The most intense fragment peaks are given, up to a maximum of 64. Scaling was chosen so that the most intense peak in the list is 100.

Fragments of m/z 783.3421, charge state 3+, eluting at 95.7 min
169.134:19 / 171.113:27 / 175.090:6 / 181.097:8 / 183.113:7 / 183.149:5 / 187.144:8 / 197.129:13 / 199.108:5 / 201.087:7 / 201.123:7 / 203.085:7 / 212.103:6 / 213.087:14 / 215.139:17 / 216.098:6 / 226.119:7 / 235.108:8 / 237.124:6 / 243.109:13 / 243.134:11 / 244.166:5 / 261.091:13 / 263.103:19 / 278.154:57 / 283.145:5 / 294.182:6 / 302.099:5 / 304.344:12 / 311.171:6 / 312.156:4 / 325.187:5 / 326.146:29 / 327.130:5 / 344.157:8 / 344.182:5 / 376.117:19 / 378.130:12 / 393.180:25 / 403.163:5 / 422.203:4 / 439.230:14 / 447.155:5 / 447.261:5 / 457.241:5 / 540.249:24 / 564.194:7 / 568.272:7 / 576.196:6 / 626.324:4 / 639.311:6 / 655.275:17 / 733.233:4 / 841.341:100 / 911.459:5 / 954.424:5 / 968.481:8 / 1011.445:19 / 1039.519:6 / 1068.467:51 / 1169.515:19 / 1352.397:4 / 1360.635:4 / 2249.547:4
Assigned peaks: 278.154 y2 +MK, 393.180 y3 +D, 540.249 y4 +F, 655.275 y5 +D, 841.341 y7 +GE, 954.424 y8 +L, 1011.445 y9 +G, 1068.467 y10 +G, 1169.515 y11 +T, 243.109 b3 +GGQ, 344.157 b4 +T, 457.241 b5 +I, 326.146 b4-H2O, 327.130 b4-NH3, 439.230 b5-H2O, 568.272 b6-H2O, 639.311 b7-H2O, 171.113 internal GL, 175.090 internal AM-CO, 187.144 internal TI-CO, 197.129 internal TI-H2O, 201.087 internal EA, 203.085 internal AM, 215.139 internal TI, 216.098 internal TGG, 235.108 internal DF-CO, 243.134 internal IE, 261.091 internal ME, 263.103 internal DF, 302.099 internal GED, 344.182 internal TIE, 376.117 internal MED, 378.130 internal DFD, 447.155 internal AMED
Top candidate: GGQTIEAMEDFTGGLGEDFDMK
Assignment confidence: firm
PTMs: none
Formula: C99H150N24O38S2
Monoisotopic mass: 2346.9984 Da
Precursor mass error: +2.6 ppm
Cleavages seen: 12 of 21
Observed mass: 2347.004 Da

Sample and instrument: The digestion used trypsin. Measurements were performed with Q Exactive as the instrument.